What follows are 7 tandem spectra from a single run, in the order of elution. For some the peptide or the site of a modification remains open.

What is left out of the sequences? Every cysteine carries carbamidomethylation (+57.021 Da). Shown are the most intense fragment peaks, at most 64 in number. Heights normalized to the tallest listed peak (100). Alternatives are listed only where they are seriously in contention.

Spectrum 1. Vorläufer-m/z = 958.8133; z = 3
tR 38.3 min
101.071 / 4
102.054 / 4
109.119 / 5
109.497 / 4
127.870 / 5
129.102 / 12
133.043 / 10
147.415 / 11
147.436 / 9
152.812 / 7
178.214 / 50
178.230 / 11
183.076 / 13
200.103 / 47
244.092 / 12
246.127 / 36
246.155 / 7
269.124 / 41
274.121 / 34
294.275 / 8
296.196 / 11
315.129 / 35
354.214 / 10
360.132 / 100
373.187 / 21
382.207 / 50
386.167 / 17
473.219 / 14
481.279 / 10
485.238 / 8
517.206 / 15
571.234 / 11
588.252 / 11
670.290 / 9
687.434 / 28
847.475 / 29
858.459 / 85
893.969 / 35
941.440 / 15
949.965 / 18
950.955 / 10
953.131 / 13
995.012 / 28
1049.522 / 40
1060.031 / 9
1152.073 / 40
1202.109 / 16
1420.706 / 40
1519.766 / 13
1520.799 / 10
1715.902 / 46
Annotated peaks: y6 (687.43); y7 +C (847.48); y9 +SD (1049.52); y13 (1420.71); y14 +V (1519.77); y16 +PV (1715.90); y16++ (858.46); y17++ +A (893.97); y19++ +AM (995.01); y22++ +ANE (1152.07); b2 +AQ (200.10); b3 +C (360.13); b4 +I (473.22); y1-H2O (129.10); b2-NH3 (183.08); precursor-NH3+++ (953.13); internal-NE (244.09); internal-CI-CO (246.13); internal-CI (274.12); internal-PVV (296.20); internal-ANE (315.13); internal-CIV (373.19); internal-ANEA (386.17); imm Q (101.07); imm E (102.05); imm C(cam) (133.04)
Proposed sequence: AQCIVANEAMAPVVNSAVSDCPTLKTK [90%]
Formula: C120H204N34O41S3
Matched intensity: 68%

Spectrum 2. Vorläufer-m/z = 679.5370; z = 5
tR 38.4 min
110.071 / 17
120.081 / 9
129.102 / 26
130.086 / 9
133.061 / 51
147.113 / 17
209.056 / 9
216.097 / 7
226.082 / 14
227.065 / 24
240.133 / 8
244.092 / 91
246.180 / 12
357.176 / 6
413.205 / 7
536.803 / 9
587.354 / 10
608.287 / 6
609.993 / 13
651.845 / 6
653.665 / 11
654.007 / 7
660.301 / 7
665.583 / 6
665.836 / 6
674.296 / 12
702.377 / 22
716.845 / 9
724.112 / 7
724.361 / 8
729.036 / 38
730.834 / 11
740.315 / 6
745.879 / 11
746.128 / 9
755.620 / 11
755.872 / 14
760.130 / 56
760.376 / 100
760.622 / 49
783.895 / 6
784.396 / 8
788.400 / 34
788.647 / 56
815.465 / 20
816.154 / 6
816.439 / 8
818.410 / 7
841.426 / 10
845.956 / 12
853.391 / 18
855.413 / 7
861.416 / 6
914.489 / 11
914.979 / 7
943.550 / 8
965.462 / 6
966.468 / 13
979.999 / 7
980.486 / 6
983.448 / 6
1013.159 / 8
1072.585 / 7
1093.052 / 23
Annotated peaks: y1 +K (147.11); y2 +V (246.18); y5 +NQV (587.35); y6 +D (702.38); y7 +I (815.47); y8 +K (943.55); y9 +E (1072.59); y9++ (536.80); y11++ +TE (651.85); y14++ +IFQ (845.96); y15++ +H (914.49); y15+++ (609.99); y16++ +M (980.00); y16+++ (653.67); y18++ +PE (1093.05); y18+++ (729.04); y21+++ +SHL (841.43); y26+++ (1013.16); b2 +DQ (244.09); b3 +L (357.18); y1-H2O (129.10); y1-NH3 (130.09); b2-H2O (226.08); b2-NH3 (227.07); a2 (216.10); internal-PEMHI (608.29); imm H (110.07); imm F (120.08); y16+++ 13C (654.01); y15++ 13C (914.98); y16++ 13C (980.49)
Proposed sequence: DQLGSSFHSHLPEMHIFQTEEKIDNQVVK [99%]
Formula: C149H229N41O48S
Matched intensity: 45%

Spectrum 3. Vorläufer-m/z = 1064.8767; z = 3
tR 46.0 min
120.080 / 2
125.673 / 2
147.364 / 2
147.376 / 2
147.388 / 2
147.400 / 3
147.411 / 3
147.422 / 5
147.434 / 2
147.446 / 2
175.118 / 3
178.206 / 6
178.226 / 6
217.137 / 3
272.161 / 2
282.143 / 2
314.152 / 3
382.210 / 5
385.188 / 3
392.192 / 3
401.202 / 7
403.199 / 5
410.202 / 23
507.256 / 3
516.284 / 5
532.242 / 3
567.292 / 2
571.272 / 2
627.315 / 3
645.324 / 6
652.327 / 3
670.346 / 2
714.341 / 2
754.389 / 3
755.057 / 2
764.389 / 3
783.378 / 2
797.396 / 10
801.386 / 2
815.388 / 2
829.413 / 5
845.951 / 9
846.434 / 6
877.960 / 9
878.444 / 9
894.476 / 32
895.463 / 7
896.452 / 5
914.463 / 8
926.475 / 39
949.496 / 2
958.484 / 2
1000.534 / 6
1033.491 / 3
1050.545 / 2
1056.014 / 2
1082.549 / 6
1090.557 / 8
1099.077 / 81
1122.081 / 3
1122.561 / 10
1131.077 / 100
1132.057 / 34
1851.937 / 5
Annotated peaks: y1 +R (175.12); y6 (764.39); y11++ (652.33); y15++ (829.41); y16++ +P (877.96); y17 +P (1851.94); y17++ (926.48); y20++ +PSQ (1082.55); y21++ +P (1131.08); b4 (403.20); b5 +L (516.28); b6 +E (645.32); y16-CH4SO++ (845.95); y17-CH4SO++ (894.48); y20-CH4SO++ (1050.55); y21-CH4SO++ (1099.08); y21-H2O++ (1122.08); y21-NH3++ (1122.56); b3-H2O (314.15); b4-H2O (385.19); b6-H2O (627.32); b7-H2O (714.34); b8-H2O (815.39); b9-H2O (914.46); a2 (217.14); internal-LSA (272.16); internal-PPS (282.14); internal-SALE (401.20); internal-PPSQ (410.20); internal-PPSQP (507.26)
Proposed sequence: MLSALESTVPPSQPPPVGTSAIHMSLLEM(+15.99)R [80%]; or MLSALESTVPPSQPPPVGTSAIHM(+15.99)SLLEMR [10%]
The peaks do not settle the modification site.

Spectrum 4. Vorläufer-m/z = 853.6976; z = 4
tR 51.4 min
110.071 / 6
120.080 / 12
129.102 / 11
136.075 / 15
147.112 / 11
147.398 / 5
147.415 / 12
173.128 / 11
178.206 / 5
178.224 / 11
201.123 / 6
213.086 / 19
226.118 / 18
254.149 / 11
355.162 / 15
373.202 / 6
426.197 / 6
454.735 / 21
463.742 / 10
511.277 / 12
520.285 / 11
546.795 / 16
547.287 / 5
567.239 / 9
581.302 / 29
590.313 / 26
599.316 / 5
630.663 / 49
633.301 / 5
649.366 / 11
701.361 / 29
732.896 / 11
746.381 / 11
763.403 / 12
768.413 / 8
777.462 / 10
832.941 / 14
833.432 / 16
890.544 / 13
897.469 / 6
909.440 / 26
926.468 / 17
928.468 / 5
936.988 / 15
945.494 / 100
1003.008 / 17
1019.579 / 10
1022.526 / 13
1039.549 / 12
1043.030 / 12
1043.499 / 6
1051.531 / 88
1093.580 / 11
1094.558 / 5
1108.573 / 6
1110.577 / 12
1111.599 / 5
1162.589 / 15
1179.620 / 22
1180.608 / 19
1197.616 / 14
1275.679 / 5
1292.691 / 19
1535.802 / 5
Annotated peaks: y1 +K (147.11); y5 (649.37); y6 +K (777.46); y7 +L (890.54); y8 +E (1019.58); y10 +CL (1292.69); y12++ +TA (732.90); y13 +A (1535.80); y13++ (768.41); y14++ +E (832.94); y16++ +PQ (945.49); y16+++ (630.66); y17++ +D (1003.01); y18++ +P (1051.53); y18+++ (701.36); b7 (763.40); b8 +Y (926.47); b8++ (463.74); b9 +I (1039.55); b9++ (520.29); b10 +A (1110.58); b11 +S (1197.62); b11++ (599.32); y1-H2O (129.10); y10-NH3 (1275.68); y16-NH3++ (936.99); y18-NH3++ (1043.03); b6-NH3 (633.30); b7-NH3 (746.38); b7-H2O++ (373.20); b8-NH3 (909.44); b8-H2O++ (454.74); b9-NH3 (1022.53); b9-H2O++ (511.28); b10-NH3 (1093.58); b10-H2O++ (546.80); b10-NH3++ (547.29); b11-H2O (1179.62); b11-NH3 (1180.61); b11-H2O++ (590.31); internal-SL-CO (173.13); internal-SL (201.12); internal-PD (213.09); internal-PQ (226.12); internal-PQE (355.16); internal-PQEA (426.20); internal-PDPQE (567.24); imm H (110.07); imm F (120.08); imm Y (136.08); y14++ 13C (833.43)
Proposed sequence: QAEIAHLYIASLPDPQEATACLELKFNQIK [98%]
Formula: C153H243N39O47S
Matched intensity: 88%

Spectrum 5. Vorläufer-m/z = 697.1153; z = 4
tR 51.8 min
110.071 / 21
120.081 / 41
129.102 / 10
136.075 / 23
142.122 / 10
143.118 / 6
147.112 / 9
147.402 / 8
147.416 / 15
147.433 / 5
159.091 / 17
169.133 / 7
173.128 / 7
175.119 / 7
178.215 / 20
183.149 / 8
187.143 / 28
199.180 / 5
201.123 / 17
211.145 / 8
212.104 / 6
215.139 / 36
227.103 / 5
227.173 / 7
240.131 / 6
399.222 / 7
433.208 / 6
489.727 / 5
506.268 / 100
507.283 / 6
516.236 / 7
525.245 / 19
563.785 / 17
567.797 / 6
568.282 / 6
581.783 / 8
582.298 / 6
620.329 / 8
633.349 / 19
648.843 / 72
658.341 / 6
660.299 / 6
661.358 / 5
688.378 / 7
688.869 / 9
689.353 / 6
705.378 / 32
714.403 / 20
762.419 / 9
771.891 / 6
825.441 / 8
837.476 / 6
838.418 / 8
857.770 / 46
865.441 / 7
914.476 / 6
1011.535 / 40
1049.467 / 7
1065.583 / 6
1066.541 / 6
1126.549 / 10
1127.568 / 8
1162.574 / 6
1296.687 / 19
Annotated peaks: y1 +R (175.12); y6 (714.40); y8 +AE (914.48); y9 +P (1011.54); y9++ (506.27); y10 +D (1126.55); y10++ (563.79); y11++ +L (620.33); y12 +G (1296.69); y12++ (648.84); y13++ +L (705.38); y20++ (1066.54); y23+++ +NDL (825.44); y24+++ +P (857.77); b2 +LT (215.14); b13++ (688.87); b9-NH3++ (516.24); a2 (187.14); internal-LL-CO (199.18); internal-PN (212.10); internal-LL (227.17); internal-LGLD (399.22); imm H (110.07); imm F (120.08); imm W (159.09); y10 13C (1127.57)
Proposed sequence: LTPNDLHWAGSALLGLDPAEHAAFLR [90%]
Formula: C127H193N35O36
Matched intensity: 64%

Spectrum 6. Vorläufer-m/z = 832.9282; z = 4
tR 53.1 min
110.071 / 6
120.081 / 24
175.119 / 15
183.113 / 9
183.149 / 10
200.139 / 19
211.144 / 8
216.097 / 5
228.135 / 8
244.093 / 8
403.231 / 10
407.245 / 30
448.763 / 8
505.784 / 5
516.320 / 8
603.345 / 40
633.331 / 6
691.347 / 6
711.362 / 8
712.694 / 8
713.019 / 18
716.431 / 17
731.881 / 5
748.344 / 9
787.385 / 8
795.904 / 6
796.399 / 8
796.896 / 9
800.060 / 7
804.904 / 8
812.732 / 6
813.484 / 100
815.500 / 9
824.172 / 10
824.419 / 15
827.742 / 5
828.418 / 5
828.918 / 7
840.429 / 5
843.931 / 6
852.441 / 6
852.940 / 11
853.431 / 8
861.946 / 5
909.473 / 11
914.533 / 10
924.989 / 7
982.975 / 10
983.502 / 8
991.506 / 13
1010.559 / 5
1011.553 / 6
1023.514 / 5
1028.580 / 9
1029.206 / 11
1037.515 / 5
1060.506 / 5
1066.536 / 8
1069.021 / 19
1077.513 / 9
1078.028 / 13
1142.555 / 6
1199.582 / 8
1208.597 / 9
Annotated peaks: y1 +R (175.12); y3 +LD (403.23); y4 +I (516.32); y5 +S (603.35); y6 +L (716.43); y7 +P (813.48); y7++ (407.25); y8 +T (914.53); y9 +N (1028.58); y18++ (1023.51); b2 +QV (228.14); b14++ (804.90); b17++ +LIM(+15.99) (991.51); y8-H2O++ (448.76); y9-H2O (1010.56); y9-NH3 (1011.55); y9-H2O++ (505.78); b11-H2O++ (633.33); b14-H2O++ (795.90); b14-NH3++ (796.40); b15-H2O++ (852.44); b15-NH3++ (852.94); b19-NH3++ (1069.02); b20-NH3++ (1142.56); b21-NH3++ (1199.58); a2 (200.14); precursor-H2O++++ (828.42); internal-PL-CO (183.15); internal-PL (211.14); internal-NT (216.10); imm H (110.07); imm F (120.08); b14-NH3++ 13C (796.90); b15-NH3++ 13C (853.43)
Proposed sequence: QVLSDLQRDLDSHTLIM(+15.99)GDFNTPLSILDR [90%]
Formula: C143H234N40O49S
Matched intensity: 65%

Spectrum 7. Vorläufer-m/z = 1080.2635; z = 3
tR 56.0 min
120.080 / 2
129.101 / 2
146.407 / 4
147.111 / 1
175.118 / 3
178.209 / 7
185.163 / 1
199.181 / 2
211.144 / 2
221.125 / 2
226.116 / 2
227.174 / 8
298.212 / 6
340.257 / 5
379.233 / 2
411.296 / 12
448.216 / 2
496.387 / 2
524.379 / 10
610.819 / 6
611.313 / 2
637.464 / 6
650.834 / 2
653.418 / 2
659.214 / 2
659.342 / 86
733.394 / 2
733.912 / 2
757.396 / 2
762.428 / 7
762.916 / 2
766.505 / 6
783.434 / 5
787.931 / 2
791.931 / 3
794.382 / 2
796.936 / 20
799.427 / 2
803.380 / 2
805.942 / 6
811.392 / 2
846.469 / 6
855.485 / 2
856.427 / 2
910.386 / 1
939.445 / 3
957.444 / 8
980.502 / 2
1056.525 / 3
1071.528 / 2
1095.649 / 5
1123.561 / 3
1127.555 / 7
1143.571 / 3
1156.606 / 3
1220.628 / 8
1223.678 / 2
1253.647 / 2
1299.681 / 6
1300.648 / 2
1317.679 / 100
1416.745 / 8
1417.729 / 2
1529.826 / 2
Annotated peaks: y1 +R (175.12); y4 +GTD (448.22); y7 +SYL (811.39); y8 +Q (939.45); y10 +AL (1123.56); y11 +P (1220.63); y11++ (610.82); y12 +P (1317.68); y12++ (659.34); y13 +V (1416.75); y14 +L (1529.83); b2 +LL (227.17); b3 +I (340.26); b4 +A (411.30); b5 +L (524.38); b6 +L (637.46); b7 +E (766.51); b10 +SNQ (1095.65); b11 +Q (1223.68); b13++ +KD (733.91); b14++ +G (762.43); b15++ +S (805.94); b16++ +V (855.49); y12-H2O (1299.68); y12-NH3 (1300.65); y12-NH3++ (650.83); b15-H2O++ (796.94); b16-H2O++ (846.47); a2 (199.18); a5 (496.39); internal-LIA (298.21); internal-PPAL (379.23); y11++ 13C (611.31); y13 13C (1417.73)
Proposed sequence: LLIALLESNQQKDGSVLVPPALQSYLGTDR [99%]
Formula: C144H240N38O46
Matched intensity: 82%

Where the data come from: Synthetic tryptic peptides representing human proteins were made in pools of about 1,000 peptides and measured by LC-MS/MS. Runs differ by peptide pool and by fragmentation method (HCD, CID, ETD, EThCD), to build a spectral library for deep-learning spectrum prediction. Experimental condition: run type: standard; material: synthetic tryptic peptide pool. Instrument: Orbitrap Fusion ETD, HCD. No biological sample was used; the peptides were synthesised.